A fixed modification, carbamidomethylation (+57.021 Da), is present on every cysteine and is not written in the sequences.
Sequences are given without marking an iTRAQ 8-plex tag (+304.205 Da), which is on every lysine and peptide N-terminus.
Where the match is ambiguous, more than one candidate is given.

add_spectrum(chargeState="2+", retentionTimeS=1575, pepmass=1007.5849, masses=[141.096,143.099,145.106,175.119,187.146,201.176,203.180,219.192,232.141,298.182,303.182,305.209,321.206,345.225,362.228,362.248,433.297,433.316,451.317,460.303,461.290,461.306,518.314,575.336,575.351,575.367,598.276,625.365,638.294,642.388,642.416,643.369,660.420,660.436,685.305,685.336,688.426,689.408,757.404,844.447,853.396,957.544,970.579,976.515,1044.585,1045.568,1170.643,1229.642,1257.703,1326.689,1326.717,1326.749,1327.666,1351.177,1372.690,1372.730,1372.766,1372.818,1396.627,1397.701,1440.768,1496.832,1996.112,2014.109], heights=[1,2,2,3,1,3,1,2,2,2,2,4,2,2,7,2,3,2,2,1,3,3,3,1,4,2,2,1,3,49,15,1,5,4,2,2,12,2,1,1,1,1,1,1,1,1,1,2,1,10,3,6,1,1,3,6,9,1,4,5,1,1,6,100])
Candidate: GVGGLPGQSLSDPSIIGR (prob. 0.50); else GVGGLPGQSLSDPSLIGR (prob. 0.50)
Leucine and isoleucine cannot be told apart here.
Assigned peaks for the leading candidate: precursor (2014.11), y6 (642.39), b5 (688.43), y13 (1326.69), b1 (362.23), b12 (1372.73), b4 (575.35), a5 (660.44), b3 (518.31), b2 (461.31), y1 (175.12), y2 (232.14), y12 (1229.64), a2 (433.32), y3 (345.23), y9 (957.54), y10 (1044.59), b8 (970.58), y6-NH3 (625.37), y15 (1496.83), y8 (844.45), b11 (1257.70)

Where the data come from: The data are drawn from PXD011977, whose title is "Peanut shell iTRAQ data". The analysed material came from Arachis hypogaea. The enzyme used for digestion was trypsin. Instrument of acquisition: TripleTOF 5600.